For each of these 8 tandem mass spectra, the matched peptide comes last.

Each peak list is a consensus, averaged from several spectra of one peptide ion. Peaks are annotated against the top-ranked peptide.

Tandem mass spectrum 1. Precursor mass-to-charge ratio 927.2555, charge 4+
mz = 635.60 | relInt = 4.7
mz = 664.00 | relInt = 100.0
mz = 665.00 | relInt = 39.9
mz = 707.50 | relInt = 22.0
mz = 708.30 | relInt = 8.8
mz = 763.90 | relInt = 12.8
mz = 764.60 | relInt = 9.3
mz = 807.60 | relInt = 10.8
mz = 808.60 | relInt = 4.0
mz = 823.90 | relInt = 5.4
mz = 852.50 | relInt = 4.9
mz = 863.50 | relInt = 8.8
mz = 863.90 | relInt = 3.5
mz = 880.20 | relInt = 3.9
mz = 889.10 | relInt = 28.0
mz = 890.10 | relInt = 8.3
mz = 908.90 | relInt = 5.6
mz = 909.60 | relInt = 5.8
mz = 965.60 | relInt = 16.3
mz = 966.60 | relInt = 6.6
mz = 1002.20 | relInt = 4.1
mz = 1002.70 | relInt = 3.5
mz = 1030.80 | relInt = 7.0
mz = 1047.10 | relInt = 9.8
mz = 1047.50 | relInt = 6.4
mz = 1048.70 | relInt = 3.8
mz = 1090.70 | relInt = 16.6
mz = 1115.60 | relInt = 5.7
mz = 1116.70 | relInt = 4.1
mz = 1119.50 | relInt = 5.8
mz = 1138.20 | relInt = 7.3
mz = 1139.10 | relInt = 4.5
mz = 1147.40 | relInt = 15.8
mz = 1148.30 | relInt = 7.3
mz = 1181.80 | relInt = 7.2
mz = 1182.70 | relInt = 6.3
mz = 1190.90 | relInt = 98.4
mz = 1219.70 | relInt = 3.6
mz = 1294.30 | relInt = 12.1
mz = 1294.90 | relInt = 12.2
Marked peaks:
- y11++, 635.60
- y12++ +G, 664.00
- y13++ +S, 707.50
- y14++ +L, 763.90
- y15++ +S, 807.60
- y16++ +Y, 889.10
- y18++ +LL, 1002.20
- y19++ +G, 1030.80
- y21++ +GI, 1115.60
- y24++ +PFL, 1294.30
- y24+++, 863.50
- b10, 1119.50
- b15++, 823.90
- b16++ +G, 852.50
- b18++ +LL, 965.60
- b19++ +Y, 1047.10
- b20++ +S, 1090.70
- b21++ +L, 1147.40
- b22++ +S, 1190.90
Matches:
1) AHLNDLENIVPFLGIGLLYSLSGPDLSTALIHFR (90%)
Explained intensity: 71%

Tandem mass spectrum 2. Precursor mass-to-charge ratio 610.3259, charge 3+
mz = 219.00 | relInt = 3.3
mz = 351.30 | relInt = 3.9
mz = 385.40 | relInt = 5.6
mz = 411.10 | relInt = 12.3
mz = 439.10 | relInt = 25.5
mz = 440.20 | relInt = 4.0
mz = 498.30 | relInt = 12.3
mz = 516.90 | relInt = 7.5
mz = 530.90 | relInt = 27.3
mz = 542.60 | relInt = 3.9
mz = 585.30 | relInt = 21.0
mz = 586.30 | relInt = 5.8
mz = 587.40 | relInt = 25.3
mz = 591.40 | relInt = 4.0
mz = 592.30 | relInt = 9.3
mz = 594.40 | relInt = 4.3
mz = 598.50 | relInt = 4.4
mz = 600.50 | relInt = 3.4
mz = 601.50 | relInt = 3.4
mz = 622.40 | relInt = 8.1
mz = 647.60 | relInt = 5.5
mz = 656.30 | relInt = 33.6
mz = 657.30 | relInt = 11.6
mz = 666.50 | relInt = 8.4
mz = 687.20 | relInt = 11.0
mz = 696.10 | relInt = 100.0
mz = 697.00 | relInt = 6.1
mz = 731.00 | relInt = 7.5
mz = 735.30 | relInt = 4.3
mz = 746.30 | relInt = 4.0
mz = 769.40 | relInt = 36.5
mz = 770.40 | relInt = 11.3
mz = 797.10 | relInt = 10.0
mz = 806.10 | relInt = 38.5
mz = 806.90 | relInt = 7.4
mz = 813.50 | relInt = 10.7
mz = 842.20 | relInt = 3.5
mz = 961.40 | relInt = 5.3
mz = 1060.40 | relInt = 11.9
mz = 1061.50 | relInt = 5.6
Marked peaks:
- y3 +FGK, 351.30
- y4 +F, 498.30
- y5 +S, 585.30
- y6 +A, 656.30
- y7 +L, 769.40
- y7++, 385.40
- y12++, 647.60
- y13++ +P, 696.10
- y15++ +GY, 806.10
- b2 +AF, 219.00
- b4 +GY, 439.10
- b7 +PPL, 746.30
- b9 +TN, 961.40
- b10 +V, 1060.40
- b10++, 530.90
- b11++ +L, 587.40
- b13++ +AS, 666.50
- b15++ +FF, 813.50
- b16++ +G, 842.20
- y15-H2O++, 797.10
- b14-H2O++, 731.00
- a4, 411.10
- b4 iso1, 440.20
- y5 iso1, 586.30
- y6 iso1, 657.30
- y7 iso1, 770.40
- b10 iso1, 1061.50
Matches:
1) AFGYPPLTNVLASFFGK (99%)
Explained intensity: 85%

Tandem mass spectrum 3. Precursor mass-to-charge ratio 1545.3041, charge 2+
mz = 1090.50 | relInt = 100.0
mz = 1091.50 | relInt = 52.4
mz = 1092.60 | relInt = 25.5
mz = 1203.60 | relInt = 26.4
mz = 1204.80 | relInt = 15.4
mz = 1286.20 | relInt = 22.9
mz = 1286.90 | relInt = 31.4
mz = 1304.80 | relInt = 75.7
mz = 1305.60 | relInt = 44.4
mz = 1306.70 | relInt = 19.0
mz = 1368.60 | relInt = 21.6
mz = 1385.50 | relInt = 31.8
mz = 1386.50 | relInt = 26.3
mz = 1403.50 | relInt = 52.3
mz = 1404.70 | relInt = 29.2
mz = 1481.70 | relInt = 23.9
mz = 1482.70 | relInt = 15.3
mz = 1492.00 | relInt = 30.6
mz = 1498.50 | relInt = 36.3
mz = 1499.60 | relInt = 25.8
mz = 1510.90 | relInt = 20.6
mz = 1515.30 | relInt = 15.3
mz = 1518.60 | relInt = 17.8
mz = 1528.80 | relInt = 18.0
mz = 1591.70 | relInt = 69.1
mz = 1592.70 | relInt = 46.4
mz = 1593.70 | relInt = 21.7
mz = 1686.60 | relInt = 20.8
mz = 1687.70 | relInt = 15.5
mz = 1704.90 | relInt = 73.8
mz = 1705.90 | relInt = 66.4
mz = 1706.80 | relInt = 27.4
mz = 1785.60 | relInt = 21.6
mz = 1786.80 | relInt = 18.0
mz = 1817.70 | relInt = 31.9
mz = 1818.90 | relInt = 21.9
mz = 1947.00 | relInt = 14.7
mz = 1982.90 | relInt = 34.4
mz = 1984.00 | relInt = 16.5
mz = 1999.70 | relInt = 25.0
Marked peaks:
- y11, 1090.50
- y12 +L, 1203.60
- y13 +T, 1304.80
- y14 +V, 1403.50
- y16 +GM, 1591.70
- y17 +L, 1704.90
- y18 +I, 1817.70
- y26++, 1286.20
- b14, 1385.50
- b15 +L, 1498.50
- b17 +GM, 1686.60
- b18 +V, 1785.60
- b20 +TL, 1999.70
- b14-NH3, 1368.60
- b15-NH3, 1481.70
- y11 iso1, 1091.50
- b14 iso1, 1386.50
- y14 iso1, 1404.70
- b15-NH3 iso1, 1482.70
- b15 iso1, 1499.60
- y16 iso1, 1592.70
- b17 iso1, 1687.70
- y17 iso1, 1705.90
Matches:
1) GFDQAPVVNESGAILGMVTLGNMLSSLLAGK (90%)
Explained intensity: 70%

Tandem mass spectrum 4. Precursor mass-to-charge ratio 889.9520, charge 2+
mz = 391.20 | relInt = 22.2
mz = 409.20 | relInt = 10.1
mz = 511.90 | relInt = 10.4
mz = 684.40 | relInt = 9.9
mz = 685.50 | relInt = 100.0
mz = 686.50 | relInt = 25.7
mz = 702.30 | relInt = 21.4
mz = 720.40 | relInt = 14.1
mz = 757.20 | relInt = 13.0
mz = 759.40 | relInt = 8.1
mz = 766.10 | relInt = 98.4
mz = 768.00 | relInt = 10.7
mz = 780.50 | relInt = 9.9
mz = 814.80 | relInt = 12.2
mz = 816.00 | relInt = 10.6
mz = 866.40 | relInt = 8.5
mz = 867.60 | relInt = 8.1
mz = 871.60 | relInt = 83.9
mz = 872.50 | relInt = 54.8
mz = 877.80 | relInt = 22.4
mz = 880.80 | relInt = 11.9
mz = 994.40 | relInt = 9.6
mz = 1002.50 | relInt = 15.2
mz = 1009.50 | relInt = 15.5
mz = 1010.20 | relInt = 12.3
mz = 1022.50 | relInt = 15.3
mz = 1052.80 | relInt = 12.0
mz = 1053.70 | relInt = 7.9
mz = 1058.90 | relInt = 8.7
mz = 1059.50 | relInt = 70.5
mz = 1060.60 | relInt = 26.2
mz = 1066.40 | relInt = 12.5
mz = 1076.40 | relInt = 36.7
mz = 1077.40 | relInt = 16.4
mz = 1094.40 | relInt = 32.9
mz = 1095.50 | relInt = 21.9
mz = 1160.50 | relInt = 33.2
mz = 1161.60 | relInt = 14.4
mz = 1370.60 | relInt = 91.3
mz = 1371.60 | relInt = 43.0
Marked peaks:
- y6, 685.50
- y7 +W, 871.60
- y8 +M, 1002.50
- y9 +G, 1059.50
- y10 +T, 1160.50
- y12 +PL, 1370.60
- y13++ +C(cam), 766.10
- b3 +FTC(cam), 409.20
- b6 +PLT, 720.40
- b9 +GMW, 1094.40
- b3-H2O, 391.20
- b6-H2O, 702.30
- b7-H2O, 759.40
- b9-H2O, 1076.40
- a9, 1066.40
- precursor-H2O++, 880.80
- y6 iso1, 686.50
- y7 iso1, 872.50
- y9 iso1, 1060.60
- b9-H2O iso1, 1077.40
- b9 iso1, 1095.50
- y10 iso1, 1161.60
- y12 iso1, 1371.60
Matches:
1) FTC(cam)PLTGMWPINTLK (99%)
Explained intensity: 81%

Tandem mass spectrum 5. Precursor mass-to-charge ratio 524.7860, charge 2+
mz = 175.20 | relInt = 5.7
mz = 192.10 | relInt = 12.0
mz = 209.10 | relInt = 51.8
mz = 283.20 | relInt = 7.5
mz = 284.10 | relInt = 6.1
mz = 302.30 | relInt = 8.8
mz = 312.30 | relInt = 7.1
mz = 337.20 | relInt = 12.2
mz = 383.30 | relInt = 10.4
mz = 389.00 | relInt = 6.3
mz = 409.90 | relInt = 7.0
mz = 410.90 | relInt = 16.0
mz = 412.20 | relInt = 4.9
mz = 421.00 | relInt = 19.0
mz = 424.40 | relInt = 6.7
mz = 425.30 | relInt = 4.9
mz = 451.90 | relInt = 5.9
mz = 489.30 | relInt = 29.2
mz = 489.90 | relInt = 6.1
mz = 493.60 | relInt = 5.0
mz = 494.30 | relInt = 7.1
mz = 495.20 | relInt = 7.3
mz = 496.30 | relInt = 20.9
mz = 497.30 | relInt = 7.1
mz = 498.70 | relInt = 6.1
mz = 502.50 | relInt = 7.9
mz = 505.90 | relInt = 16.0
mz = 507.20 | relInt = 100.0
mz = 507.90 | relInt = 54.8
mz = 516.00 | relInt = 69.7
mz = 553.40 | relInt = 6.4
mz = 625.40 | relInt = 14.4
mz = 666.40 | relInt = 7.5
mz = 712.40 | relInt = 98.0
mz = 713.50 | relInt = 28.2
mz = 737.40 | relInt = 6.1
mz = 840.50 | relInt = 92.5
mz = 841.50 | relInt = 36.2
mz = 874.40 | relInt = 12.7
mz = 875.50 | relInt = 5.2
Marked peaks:
- y1 +R, 175.20
- y2 +H, 312.30
- y3 +A, 383.30
- y4 +I, 496.30
- y5 +E, 625.40
- y6 +S, 712.40
- y7 +K, 840.50
- y7++, 421.00
- y8++ +H, 489.30
- b2 +AH, 209.10
- b3 +K, 337.20
- b4 +S, 424.40
- b5 +E, 553.40
- b6 +I, 666.40
- b7 +A, 737.40
- b8 +H, 874.40
- b2-NH3, 192.10
- precursor-H2O++, 516.00
- y4 iso1, 497.30
- y6 iso1, 713.50
- y7 iso1, 841.50
- b8 iso1, 875.50
Matches:
1) AHKSEIAHR (99%)
Explained intensity: 67%

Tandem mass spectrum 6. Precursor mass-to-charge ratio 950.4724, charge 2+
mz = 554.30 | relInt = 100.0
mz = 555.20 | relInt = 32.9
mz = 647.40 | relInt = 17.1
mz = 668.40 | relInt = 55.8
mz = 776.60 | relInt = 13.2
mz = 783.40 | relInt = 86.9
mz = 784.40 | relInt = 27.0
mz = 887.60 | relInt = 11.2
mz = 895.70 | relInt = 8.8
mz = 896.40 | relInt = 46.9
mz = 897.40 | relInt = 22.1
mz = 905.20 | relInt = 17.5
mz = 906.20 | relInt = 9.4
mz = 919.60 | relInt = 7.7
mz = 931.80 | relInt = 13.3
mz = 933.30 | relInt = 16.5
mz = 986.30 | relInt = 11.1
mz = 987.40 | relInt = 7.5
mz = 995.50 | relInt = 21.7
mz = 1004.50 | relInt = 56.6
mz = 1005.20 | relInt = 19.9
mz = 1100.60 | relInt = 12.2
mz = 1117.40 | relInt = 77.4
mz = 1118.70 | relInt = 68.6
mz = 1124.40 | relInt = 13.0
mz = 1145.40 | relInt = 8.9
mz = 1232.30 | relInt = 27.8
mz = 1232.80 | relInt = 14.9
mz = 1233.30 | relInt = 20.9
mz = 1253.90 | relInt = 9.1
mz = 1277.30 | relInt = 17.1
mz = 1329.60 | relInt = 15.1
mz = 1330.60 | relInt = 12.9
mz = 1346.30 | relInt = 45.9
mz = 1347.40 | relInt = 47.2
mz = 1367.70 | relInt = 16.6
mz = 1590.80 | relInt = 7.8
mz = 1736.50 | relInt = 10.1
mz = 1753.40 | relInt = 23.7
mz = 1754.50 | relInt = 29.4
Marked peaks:
- y4, 554.30
- y5 +N, 668.40
- y6 +D, 783.40
- y7 +I, 896.40
- y8 +V, 995.50
- y9 +E, 1124.40
- b6, 647.40
- b7 +E, 776.60
- b8 +E, 905.20
- b9 +V, 1004.50
- b10 +I, 1117.40
- b11 +D, 1232.80
- b14 +NPF, 1590.80
- b9-H2O, 986.30
- b12-NH3, 1329.60
- y4 iso1, 555.20
- y6 iso1, 784.40
- y7 iso1, 897.40
- b8 iso1, 906.20
- b9-H2O iso1, 987.40
- b12-NH3 iso1, 1330.60
Matches:
1) DFLSALEEVIDNPFYK (99%)
Explained intensity: 62%

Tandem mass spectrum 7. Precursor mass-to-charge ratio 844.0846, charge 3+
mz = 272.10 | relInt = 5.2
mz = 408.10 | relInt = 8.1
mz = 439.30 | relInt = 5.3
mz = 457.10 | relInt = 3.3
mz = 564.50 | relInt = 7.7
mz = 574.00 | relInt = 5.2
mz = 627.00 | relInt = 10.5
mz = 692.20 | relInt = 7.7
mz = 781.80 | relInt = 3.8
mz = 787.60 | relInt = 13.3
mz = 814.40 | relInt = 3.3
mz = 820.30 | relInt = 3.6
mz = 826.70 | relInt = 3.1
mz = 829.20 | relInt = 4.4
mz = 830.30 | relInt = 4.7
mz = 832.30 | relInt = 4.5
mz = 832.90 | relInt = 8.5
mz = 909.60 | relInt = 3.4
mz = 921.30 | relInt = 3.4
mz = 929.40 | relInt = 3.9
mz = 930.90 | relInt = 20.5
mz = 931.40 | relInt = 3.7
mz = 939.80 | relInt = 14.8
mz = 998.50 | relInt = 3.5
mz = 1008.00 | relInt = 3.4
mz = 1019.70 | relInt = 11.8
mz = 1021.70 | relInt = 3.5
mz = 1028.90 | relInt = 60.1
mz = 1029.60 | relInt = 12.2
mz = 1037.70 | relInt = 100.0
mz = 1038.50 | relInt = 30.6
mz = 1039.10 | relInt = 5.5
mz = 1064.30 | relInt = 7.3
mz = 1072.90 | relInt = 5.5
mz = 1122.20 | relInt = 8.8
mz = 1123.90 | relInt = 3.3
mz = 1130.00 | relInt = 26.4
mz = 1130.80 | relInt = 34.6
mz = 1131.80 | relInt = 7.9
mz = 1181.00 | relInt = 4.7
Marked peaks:
- y2 +PR, 272.10
- y6, 814.40
- y6++, 408.10
- y7 +D, 929.40
- y16++, 939.80
- y18++ +PV, 1037.70
- y18+++, 692.20
- y19++ +A, 1072.90
- y21+++ +NT, 787.60
- b5, 457.10
- b21++, 1130.00
- y8-H2O, 998.50
- b5-H2O, 439.30
- b13-H2O++ or y16+++, 627.00
- y16-NH3++ or y16-H2O++, 930.90
- y18-H2O++ or y18-NH3++, 1028.90
Matches:
1) AVNTAPVPGQTPHDESDRRTEPR (90%)
Explained intensity: 61%

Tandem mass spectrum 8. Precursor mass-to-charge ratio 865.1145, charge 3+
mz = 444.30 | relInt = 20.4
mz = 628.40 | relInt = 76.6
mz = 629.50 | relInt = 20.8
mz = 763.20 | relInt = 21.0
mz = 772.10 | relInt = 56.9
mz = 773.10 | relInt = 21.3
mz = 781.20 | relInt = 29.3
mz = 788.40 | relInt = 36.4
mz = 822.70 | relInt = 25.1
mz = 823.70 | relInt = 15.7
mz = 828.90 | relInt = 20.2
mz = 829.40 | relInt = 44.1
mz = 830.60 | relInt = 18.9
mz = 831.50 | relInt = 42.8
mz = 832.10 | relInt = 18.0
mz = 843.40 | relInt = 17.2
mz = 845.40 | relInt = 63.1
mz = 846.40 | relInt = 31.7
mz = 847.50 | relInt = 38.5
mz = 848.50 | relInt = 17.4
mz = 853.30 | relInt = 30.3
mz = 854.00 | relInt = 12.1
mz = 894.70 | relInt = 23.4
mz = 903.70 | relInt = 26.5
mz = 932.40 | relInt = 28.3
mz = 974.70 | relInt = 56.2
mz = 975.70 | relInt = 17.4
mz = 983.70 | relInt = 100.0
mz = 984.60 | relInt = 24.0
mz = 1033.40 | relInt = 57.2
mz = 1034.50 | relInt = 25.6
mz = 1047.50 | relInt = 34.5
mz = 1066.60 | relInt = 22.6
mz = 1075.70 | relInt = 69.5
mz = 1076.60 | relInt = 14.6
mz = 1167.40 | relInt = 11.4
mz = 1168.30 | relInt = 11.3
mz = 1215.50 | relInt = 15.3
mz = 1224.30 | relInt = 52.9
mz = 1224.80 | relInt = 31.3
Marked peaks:
- y4, 444.30
- y6 +PS, 628.40
- y7 +C(cam), 788.40
- y8 +G, 845.40
- y9 +S, 932.40
- y10 +T, 1033.40
- b16++, 781.20
- b17++ +T, 831.50
- b19++ +SG, 903.70
- b20++ +C(cam), 983.70
- b22++ +PS, 1075.70
- b24++ +PS, 1167.40
- b25++ +L, 1224.30
- b16-H2O++, 772.10
- b19-H2O++, 894.70
- b20-H2O++, 974.70
- b22-H2O++, 1066.60
- y6 iso1, 629.50
- y8 iso1, 846.40
- y10 iso1, 1034.50
Matches:
1) AHSPILNTEGAVIGTVTSGC(cam)PSPSLK (90%)
Explained intensity: 66%

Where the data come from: Taxon: Rattus norvegicus. Fragmented by CID. Fragment masses are of low resolution, good to about 0.5 m/z.